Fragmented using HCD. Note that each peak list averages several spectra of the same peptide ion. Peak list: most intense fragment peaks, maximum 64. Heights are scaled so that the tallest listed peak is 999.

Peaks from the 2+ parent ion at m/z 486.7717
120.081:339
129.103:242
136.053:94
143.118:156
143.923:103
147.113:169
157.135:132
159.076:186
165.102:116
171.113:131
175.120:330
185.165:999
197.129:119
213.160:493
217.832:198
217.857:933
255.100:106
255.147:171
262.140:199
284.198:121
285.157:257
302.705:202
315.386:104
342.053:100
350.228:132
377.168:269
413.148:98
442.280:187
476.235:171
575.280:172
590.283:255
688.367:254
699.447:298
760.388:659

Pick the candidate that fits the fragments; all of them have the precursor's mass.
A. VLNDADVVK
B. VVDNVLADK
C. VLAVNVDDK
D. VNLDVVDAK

Choice C (VLAVNVDDK). b and y ions matched: 3 for A, 2 for B, 8 for C and 1 for D.

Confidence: confident
Annotated peaks: {"129.103": "y1-H2O", "147.113": "y1", "185.165": "a2", "213.160": "b2", "262.140": "y2", "284.198": "b3", "285.157": "int(AVN)", "377.168": "y3", "476.235": "y4", "590.283": "y5", "760.388": "y7"}